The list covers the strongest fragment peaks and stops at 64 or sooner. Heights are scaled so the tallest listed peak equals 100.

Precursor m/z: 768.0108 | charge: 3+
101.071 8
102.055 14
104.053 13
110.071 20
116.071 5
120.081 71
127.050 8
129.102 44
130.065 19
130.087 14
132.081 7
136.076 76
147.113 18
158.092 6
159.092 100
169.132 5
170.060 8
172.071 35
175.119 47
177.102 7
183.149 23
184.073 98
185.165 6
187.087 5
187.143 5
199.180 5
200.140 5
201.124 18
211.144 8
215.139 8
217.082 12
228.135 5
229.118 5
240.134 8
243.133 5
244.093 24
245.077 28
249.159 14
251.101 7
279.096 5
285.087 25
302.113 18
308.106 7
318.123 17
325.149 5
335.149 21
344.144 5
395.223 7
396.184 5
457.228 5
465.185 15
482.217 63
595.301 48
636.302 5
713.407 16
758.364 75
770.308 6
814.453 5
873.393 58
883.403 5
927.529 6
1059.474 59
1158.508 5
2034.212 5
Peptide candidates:
  GNIGADQMIDEVWDYIFC(+57.02)R (90%)
Molecular formula: C101H148N26O32S2
Precursor mass error: -3.8 ppm
Intensity explained: 67%
From protein: Leucine--tRNA ligase, cytoplasmic (leu-6, P10857)
Residues: 662-680
Fragment matches: 101.071 imm Q, 102.055 imm E, 104.053 imm M, 120.081 imm F, 136.076 imm Y, 158.092 y1-NH3, 159.092 imm W, 172.071 b2, 175.119 y1, 200.140 int(NI-CO), 201.124 int(ID-CO), 217.082 int(DE-CO), 228.135 int(NI), 229.118 int(ID), 244.093 int(DQ), 245.077 int(DE), 251.101 int(DY-CO), 279.096 int(DY), 302.113 int(WD), 308.106 int(FC(+57.02)), 318.123 y2-NH3, 325.149 b4-NH3, 335.149 y2, 344.144 int(DEV), 396.184 b5-NH3, 457.228 int(IDEV), 482.217 y3, 595.301 y4, 758.364 y5, 770.308 b8-NH3, 873.393 y6, 883.403 b9-NH3, 1059.474 y7

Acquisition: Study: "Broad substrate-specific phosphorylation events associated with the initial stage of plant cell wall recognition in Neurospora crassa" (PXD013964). The sample material stems from Neurospora crassa. Protease: trypsin. Acquired on Q Exactive.